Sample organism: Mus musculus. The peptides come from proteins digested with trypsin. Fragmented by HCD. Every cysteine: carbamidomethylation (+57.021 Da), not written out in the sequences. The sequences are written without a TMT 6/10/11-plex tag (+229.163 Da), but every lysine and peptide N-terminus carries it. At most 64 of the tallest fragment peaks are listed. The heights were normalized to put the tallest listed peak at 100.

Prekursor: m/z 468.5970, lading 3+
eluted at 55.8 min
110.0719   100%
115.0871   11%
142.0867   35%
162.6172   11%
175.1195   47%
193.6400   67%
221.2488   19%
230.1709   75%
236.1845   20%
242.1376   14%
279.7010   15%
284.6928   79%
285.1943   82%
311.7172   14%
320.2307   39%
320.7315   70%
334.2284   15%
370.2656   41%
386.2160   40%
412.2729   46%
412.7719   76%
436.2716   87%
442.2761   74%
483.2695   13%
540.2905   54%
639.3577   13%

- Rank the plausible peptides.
  RLS[Phospho]VVGPPNR
Confidence in the match: confident, 99%
Next best: -

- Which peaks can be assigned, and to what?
  175.1195 -> y(1); 193.6400 -> b(1) 2+; 230.1709 -> cleaved tag; 242.1376 -> y(4) 2+; 284.6928 -> b(3)-H3PO4 2+; 334.2284 -> b(4)-H3PO4 2+; 386.2160 -> y(3); 412.2729 -> b(6)-H3PO4 2+; 483.2695 -> y(4); 540.2905 -> y(5); 639.3577 -> y(6)

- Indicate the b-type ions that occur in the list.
  b1.

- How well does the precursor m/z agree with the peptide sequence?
  theoretical_mz=468.5956; error=+3.0 ppm.